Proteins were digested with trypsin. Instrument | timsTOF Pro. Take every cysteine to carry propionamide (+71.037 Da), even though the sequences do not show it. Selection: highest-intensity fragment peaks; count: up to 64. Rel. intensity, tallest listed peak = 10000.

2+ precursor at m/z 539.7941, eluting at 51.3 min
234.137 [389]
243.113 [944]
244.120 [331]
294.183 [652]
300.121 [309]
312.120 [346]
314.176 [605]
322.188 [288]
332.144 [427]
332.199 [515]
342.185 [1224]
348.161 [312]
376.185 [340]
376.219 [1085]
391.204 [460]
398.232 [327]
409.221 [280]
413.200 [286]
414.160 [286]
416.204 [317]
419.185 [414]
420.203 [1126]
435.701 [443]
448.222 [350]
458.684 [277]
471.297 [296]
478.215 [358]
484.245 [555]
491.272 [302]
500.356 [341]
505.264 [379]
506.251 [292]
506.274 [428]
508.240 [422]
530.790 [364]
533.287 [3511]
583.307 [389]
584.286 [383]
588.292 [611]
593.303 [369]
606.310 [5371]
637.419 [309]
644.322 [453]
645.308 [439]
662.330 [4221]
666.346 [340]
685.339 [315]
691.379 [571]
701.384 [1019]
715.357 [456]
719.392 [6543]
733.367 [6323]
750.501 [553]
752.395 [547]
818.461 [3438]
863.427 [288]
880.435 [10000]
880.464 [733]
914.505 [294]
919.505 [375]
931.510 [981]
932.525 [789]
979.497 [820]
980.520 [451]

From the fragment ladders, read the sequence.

The precursor at m/z 539.7941 with charge 2+ has a neutral mass of 1077.574 Da.

y ions in order from the C-terminus, measured from water plus a proton (19.018):
y? 420.203: +401.185 = a gap of unknown composition
y? 533.287: +113.084 = L/I
y? 662.330: +129.043 = E
y? 733.367: +71.037 = A
y? 880.435: +147.068 = F
y? 979.497: +99.062 = V
Last y -> MH+ (whole peptide): 99.08 = V

The steps fix VVFAEL[401.185 Da], where a mass stands for residues that they leave open. Leu and Ile weigh the same, so both are written L.

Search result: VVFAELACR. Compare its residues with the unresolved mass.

401.185 Da is AC[Propionamide]R, whose residues add up to 401.185.
The peptide's calculated mass is 1077.564 Da.

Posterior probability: 99%
Identified fragments: 420.203 = y(3), 533.287 = y(4), 662.330 = y(5), 733.367 = y(6), 880.435 = y(7), 979.497 = y(8), 644.322 = y(5)-H2O, 645.308 = y(5)-NH3, 715.357 = y(6)-H2O, 530.790 = precursor-H2O²⁺